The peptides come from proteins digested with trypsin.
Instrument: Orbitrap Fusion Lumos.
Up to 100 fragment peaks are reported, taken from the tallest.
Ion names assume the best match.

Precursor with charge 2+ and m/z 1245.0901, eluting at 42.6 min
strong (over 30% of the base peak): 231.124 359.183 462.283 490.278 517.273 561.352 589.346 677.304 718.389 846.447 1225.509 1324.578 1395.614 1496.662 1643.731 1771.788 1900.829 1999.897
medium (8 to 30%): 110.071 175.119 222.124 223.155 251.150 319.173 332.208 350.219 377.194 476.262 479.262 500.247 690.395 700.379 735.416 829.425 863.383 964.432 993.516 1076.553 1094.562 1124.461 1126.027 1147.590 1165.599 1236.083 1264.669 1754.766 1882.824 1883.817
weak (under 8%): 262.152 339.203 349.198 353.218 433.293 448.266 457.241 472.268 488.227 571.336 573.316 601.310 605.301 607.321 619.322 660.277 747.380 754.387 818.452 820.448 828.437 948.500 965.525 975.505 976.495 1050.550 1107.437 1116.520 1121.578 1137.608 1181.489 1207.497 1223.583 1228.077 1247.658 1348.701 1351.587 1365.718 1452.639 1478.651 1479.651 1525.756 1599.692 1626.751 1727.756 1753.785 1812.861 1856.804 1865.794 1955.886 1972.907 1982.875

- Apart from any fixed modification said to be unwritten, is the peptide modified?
  Yes, this peptide has cyclisation to pyroglutamate on the N-terminus, carbamidomethylation on C13 and carbamidomethylation on C16.

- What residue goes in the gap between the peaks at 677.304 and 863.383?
  Spacing 186.079 -> tryptophan (W), residue mass 186.079.

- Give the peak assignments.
  y1 at 175.12; y2 at 262.15; y3 at 319.17; y5 at 517.27; y6 at 677.30; y7 at 863.38; y8 at 964.43; y9 at 1124.46; y10 at 1225.51; y11 at 1324.58; y12 at 1395.61; y13 at 1496.66; y14 at 1643.73; y15 at 1771.79; y16 at 1900.83; y17 at 1999.90; b3 at 377.19; b4 at 490.28; b5 at 589.35; b6 at 718.39; b7 at 846.45; b8 at 993.52; b9 at 1094.56; b10 at 1165.60; b11 at 1264.67; b12 at 1365.72; b13 at 1525.76; b15 at 1812.86; b16 at 1972.91; y5-NH3 at 500.25; y6-NH3 at 660.28; y9-NH3 at 1107.44; y10-H2O at 1207.50; y13-H2O at 1478.65; y15-H2O at 1753.79; y15-NH3 at 1754.77; y16-H2O at 1882.82; y16-NH3 at 1883.82; y17-NH3 at 1982.88; y19-H2O++ at 1116.52; b2-H2O at 222.12; b3-H2O at 359.18; b4-H2O at 472.27; b5-H2O at 571.34; b6-H2O at 700.38; b7-H2O at 828.44; b7-NH3 at 829.43; b8-H2O at 975.51; b8-NH3 at 976.50; b9-H2O at 1076.55; b10-H2O at 1147.59; b12-NH3 at 1348.70; b16-NH3 at 1955.89; a3 at 349.20; a4 at 462.28; a5 at 561.35; a6 at 690.40; a7 at 818.45; a8 at 965.53; a10 at 1137.61; prec-H2O++ at 1236.08; int. HL-CO at 223.16; int. HL at 251.15; int. HLV at 350.22; int. HLVE at 479.26; imm. H at 110.07; y13-H2O isotope at 1479.65

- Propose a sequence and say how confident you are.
  (-17.03)-QKHLVEQFTAVTC(+57.02)TWC(+57.02)PTGSR
Conf.: very strong, 99%

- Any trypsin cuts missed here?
  Missed cleavage count: 1; located after K2.

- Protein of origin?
  CARDB domain-containing protein (PIOMA14_I_1237, A0A0S3UJS1), residues 344 to 364; the same sequence is also encoded elsewhere (other genes: 10).